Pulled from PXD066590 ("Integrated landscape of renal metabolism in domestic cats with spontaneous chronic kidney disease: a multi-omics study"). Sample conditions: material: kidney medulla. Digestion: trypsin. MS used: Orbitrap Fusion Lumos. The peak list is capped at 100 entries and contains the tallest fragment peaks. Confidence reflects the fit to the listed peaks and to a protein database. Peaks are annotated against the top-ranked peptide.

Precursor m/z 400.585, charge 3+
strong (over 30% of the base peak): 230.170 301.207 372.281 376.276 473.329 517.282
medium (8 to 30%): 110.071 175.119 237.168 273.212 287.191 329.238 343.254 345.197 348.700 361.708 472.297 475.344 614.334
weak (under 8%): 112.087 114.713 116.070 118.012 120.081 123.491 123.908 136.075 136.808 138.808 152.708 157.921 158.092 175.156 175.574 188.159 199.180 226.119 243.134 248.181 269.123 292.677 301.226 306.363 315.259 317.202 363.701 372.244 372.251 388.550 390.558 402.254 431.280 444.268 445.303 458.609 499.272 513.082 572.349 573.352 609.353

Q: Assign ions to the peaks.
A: 301.207 b1+; 517.282 b3+; 230.170 cleaved tag; 473.329 y2+; 376.276 y1+; 273.212 a1+; 614.334 b4+; 237.168 y2++; 499.272 b3-H2O+; 402.254 b2+

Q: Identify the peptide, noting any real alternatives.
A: (tmt)-ATDPLPK(tmt)
Est. probability: 95%

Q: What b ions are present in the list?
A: b1, b2, b3 and b4.

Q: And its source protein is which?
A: Glycine amidinotransferase (GATM, A0ABI8A4C5), residues 88 to 94.

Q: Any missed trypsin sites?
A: None.